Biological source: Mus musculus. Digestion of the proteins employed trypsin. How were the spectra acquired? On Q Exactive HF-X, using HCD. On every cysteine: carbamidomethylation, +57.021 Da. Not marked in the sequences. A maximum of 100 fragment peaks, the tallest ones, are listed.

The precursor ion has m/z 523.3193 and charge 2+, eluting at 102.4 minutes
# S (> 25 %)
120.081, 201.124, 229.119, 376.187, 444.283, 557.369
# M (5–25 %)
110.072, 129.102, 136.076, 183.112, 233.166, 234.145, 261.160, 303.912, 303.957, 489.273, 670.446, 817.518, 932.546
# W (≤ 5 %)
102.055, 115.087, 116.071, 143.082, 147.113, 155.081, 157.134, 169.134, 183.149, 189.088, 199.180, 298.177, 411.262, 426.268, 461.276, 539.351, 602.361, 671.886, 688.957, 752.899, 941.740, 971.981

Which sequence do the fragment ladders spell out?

Precursor at m/z 523.3193 and 2+, hence neutral mass 1044.624 Da.

Beginning at water plus a proton (19.018), read the y ions from the C-terminus:
y1 147.113: +128.095 = K
y2 234.145: +87.032 = S
y4 444.283: +210.138 = a mass that would fit L/I + P
y5 557.369: +113.086 = L/I
y6 670.446: +113.077 = L/I
y7 817.518: +147.072 = F
y8 932.546: +115.028 = D
End of the y ladder to MH+: 113.09 = L/I

b ladder, read from the N-terminal end, beginning with a proton (1.007):
b2 229.119: +228.112 = a mass that would fit D + L/I, or E + V, or M + P
b3 376.187: +147.068 = F
b4 489.273: +113.086 = L/I
b5 602.361: +113.088 = L/I

Result: LDFLL[210.138]SK, incomplete where a mass is shown. Leu and Ile weigh the same, so both are written L.

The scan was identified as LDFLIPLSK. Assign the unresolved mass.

210.138 Da is PL, whose residues add up to 210.137.
The peptide's calculated mass is 1044.622 Da.

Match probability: 0.99
Identified fragments:
imm. F	120.081
y1-H2O+	129.102
y1+	147.113
a2+	201.124
b2+	229.119
int. FL-CO	233.166
y2+	234.145
int. FL	261.160
int. PLS	298.177
b3+	376.187
int. IPLS	411.262
y4-H2O+	426.268
y4+	444.283
a4+	461.276
b4+	489.273
y5-H2O+	539.351
y5+	557.369
b5+	602.361
y6+	670.446
y7+	817.518
y8+	932.546